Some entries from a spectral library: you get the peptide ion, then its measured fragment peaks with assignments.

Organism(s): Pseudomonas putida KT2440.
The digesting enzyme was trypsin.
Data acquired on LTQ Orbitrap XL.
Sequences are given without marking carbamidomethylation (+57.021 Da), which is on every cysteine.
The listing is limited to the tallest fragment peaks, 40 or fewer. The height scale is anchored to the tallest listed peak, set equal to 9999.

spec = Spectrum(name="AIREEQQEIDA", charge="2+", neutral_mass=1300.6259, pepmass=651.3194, masses=[101.071, 102.055, 120.081, 157.133, 169.133, 187.072, 188.103, 197.128, 205.082, 229.118, 258.108, 364.187, 372.702, 428.222, 484.229, 492.741, 542.794, 599.316, 727.374, 855.429, 888.461, 956.490, 984.470, 1084.583, 1097.560], heights=[238, 976, 919, 971, 1098, 545, 993, 1026, 3850, 1602, 658, 252, 906, 1533, 1374, 2584, 2271, 1089, 2742, 2885, 993, 521, 9999, 567, 1143], ion=["imm Q", "imm E", "", "a2", "", "y2-H2O", "", "", "y2", "ID internal", "EQ internal", "b6++", "", "b7++", "b8-NH3++", "b8++", "", "b5", "b6", "b7", "", "", "b8", "", "b9"])
Posterior probability: 99%

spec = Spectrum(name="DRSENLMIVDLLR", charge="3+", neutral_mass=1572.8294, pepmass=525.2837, masses=[110.071, 120.081, 129.102, 136.076, 175.119, 185.164, 401.287, 446.274, 516.312, 575.314, 602.250, 615.381, 674.385, 687.343, 715.334, 728.465, 787.352, 846.375, 847.368, 859.511], heights=[563, 5117, 1240, 5104, 5455, 1708, 4366, 3491, 5728, 8287, 5041, 9999, 4987, 2059, 9155, 7806, 1817, 6151, 1252, 1298], ion=["", "", "", "", "y1", "", "y3", "", "y4", "", "b5", "y5", "", "a6", "b6", "y6", "", "b7", "", "y7"])
Posterior probability: 99%

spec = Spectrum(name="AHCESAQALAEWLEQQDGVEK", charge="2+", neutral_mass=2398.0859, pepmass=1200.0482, masses=[209.103, 369.135, 432.246, 547.266, 784.301, 803.383, 855.336, 932.434, 968.431, 1039.452, 1045.523, 1168.491, 1191.549, 1193.069, 1205.093, 1231.598, 1354.586, 1360.631, 1431.671, 1467.680, 1544.748, 1596.694, 1615.786, 2191.012], heights=[9824, 4219, 4735, 2451, 5983, 1270, 8451, 3978, 7638, 4889, 4021, 5644, 4105, 4003, 2324, 7280, 2217, 2522, 9999, 2337, 4436, 1147, 6162, 1177], ion=["b2", "b3", "y4", "y5", "b7", "y7", "b8", "y8", "b9", "b10", "y9", "b11", "parent-NH3++", "", "", "y10", "b12", "y11", "y12", "b13", "y13", "b14", "y14", "y19"])
Posterior probability: 99%